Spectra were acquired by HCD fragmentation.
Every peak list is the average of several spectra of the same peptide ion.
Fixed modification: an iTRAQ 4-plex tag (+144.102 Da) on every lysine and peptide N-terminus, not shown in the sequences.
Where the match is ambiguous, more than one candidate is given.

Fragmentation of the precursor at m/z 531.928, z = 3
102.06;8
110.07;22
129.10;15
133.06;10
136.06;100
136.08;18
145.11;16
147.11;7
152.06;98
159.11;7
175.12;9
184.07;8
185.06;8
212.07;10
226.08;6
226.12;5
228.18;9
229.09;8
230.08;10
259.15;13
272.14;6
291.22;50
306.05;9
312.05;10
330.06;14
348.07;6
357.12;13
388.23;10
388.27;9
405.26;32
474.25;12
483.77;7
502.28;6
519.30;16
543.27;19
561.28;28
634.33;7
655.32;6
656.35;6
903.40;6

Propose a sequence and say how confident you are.
- NTNSIGDNDNNK (confidence 99%)

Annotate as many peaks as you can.
145.11 is tag ion | 259.15 is b1 | 291.22 is y1 | 388.23 is y2-NH3 | 405.26 is y2 | 474.25 is b3 | 502.28 is y3-NH3 | 519.30 is y3 | 543.27 is b4-H2O | 561.28 is b4 | 634.33 is y4 | 656.35 is b5-H2O | 903.40 is y7-NH3

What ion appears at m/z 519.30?
Ion y3 is the peak at m/z 519.30: the last 3 residues (NNK), charge 1+.

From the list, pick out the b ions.
b1, b3 and b4.